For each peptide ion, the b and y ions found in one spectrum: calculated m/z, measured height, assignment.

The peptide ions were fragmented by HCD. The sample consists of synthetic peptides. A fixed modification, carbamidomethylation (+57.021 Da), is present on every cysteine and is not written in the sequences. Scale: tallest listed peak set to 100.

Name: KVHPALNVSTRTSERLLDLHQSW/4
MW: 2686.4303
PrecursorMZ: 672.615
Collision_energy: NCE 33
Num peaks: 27
205.10 82 y1+
228.17 20 b2+
292.13 73 y2+
365.23 100 b3+
380.73 2 b7++
420.19 14 y3+
430.26 1 b8++
533.32 1 b5+
557.25 6 y4+
559.64 1 b15+++
584.32 2 y9++
643.34 2 y16+++
670.33 12 y5+
673.38 65 b18+++
711.07 19 b19+++
742.73 5 y19+++
756.76 43 b20+++
760.45 4 b7+
775.08 50 y20+++
799.44 10 b21+++
820.76 8 y21+++
828.45 36 b22+++
1009.56 5 b18++
1021.52 11 y17++
1078.07 6 y18++
1113.58 7 y19++
1162.11 18 y20++

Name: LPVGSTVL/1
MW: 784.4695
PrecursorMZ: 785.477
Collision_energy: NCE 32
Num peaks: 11
211.14 100 b2+
231.17 11 y2+
310.21 42 b3+
332.22 3 y3+
367.23 61 b4+
454.27 34 b5+
476.27 6 y5+
555.31 41 b6+
575.34 3 y6+
654.38 52 b7+
672.39 72 y7+

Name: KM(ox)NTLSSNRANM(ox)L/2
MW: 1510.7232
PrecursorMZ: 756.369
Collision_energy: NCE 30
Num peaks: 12
276.14 25 b2+
279.14 12 y2+
604.31 25 b5+
617.30 12 b11++
690.82 38 b12++
734.36 12 y6+
821.39 25 y7+
908.43 100 y8+
1021.51 50 y9+
1122.56 25 y10+
1236.60 50 y11+
1383.64 12 y12+